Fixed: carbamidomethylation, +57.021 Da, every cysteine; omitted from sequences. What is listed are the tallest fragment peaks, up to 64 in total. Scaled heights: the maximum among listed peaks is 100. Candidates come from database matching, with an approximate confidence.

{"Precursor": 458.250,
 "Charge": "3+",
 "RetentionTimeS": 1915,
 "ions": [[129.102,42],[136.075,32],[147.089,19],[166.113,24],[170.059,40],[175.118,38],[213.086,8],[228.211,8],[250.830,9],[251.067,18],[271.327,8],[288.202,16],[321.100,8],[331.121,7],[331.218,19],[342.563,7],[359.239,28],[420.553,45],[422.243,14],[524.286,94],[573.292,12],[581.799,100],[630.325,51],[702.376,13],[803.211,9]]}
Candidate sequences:
  LPDGFAVQVDRR (prob. 99%)
Modifications: none; Molecular formula: C60H97N19O18; Theoretical neutral mass: 1371.7259 Da; Matched intensity: 59%; Bond coverage: 6 of 11; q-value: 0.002; Protein's organism: Mycolicibacterium smegmatis; Observed mass: 1371.728 Da; Order not fixed by the main ion series: G4-F5, A6-D10
Peak annotations: {"581.799": "y10 2+", "524.286": "y9 2+", "630.325": "y11 2+", "420.553": "y11 3+", "175.118": "y1", "166.113": "y2 2+", "331.218": "y2", "422.243": "y7 2+", "213.086": "int(PD)"}

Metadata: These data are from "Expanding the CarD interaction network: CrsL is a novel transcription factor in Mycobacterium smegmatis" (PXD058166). Sample source (organism): Mycolicibacterium smegmatis. Conditions of this sample: material: cells; genotype: ApeB-FLAG; treatment: anhydrotetracycline induction; dose: 10 ng/mL anhydrotetracycline; time: stationary phase (24 h); medium: Middlebrook 7H9 with 0.2% glycerol and 0.05% Tween 80; extract: anti-FLAG immunoprecipitation eluate. For digestion, trypsin was used. Mass spectrometer Orbitrap Fusion Lumos, fragmentation HCD.